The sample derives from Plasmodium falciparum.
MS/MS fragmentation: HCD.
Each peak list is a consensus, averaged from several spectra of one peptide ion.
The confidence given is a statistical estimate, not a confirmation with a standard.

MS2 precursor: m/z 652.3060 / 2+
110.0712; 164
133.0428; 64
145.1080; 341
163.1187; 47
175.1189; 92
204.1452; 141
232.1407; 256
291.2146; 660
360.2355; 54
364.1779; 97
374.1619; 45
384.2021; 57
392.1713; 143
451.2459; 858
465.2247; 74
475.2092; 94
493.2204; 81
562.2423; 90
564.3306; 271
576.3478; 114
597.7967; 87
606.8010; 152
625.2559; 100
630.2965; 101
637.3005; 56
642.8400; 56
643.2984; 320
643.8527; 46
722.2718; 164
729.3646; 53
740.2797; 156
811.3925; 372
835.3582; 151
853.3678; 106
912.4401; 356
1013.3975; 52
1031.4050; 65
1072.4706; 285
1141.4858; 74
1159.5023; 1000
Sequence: [+144.1021]-SC[+57.0215]TC[+57.0215]SLC[+57.0215]K[+144.1021] (confidence 99%)
Mods: an iTRAQ 4-plex tag on the N-terminus, carbamidomethylation on C2, carbamidomethylation on C4, carbamidomethylation on C7 and an iTRAQ 4-plex tag on K8
Chemical formula: C45[13C]6H90N14[15N]2O17S3
Calculated monoisotopic mass: 1302.5974 Da
Intensity explained: 68%
Cleavages seen: 6 of 7
Fragment assignments:
110.0712; 164 = ?
133.0428; 64 = imm C(cam)
145.1080; 341 = cleaved tag
163.1187; 47 = ?
175.1189; 92 = ?
204.1452; 141 = a1
232.1407; 256 = b1
291.2146; 660 = y1
360.2355; 54 = ?
364.1779; 97 = a2
374.1619; 45 = b2-H2O
384.2021; 57 = ?
392.1713; 143 = b2
451.2459; 858 = y2
465.2247; 74 = a3
475.2092; 94 = b3-H2O
493.2204; 81 = b3
562.2423; 90 = ?
564.3306; 271 = y3
576.3478; 114 = ?
597.7967; 87 = ?
606.8010; 152 = ?
625.2559; 100 = ?
630.2965; 101 = ?
637.3005; 56 = ?
642.8400; 56 = ?
643.2984; 320 = precursor-H2O++
643.8527; 46 = ?
722.2718; 164 = b5-H2O
729.3646; 53 = ?
740.2797; 156 = b5
811.3925; 372 = y5
835.3582; 151 = b6-H2O
853.3678; 106 = b6
912.4401; 356 = y6
1013.3975; 52 = b7
1031.4050; 65 = ?
1072.4706; 285 = y7
1141.4858; 74 = ?
1159.5023; 1000 = ?